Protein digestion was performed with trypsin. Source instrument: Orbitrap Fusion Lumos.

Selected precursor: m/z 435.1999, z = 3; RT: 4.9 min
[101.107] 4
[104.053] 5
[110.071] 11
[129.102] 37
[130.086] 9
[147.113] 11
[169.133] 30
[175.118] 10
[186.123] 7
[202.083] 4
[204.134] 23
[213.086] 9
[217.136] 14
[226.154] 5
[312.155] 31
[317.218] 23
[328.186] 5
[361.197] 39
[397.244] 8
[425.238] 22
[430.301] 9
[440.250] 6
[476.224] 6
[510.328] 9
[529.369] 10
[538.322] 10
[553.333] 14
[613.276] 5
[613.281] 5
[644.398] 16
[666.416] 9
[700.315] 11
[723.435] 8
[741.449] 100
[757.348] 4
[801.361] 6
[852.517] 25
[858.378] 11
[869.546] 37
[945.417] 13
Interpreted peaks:
175.118  y1 +R
361.197  y2 +W
476.224  y3 +D
613.281  y4 +H
700.315  y5 +S
801.361  y6 +T
858.378  y7 +G
945.417  y8 +S
217.136  a2
104.053  immonium M
110.071  immonium H
Assignment: LMNSGTSHDWR
Confidence in the match: 0.99
Mods: none
Monoisotopic mass: 1302.5775 Da
Error: +0.3 ppm
Bonds covered: 8 of 10
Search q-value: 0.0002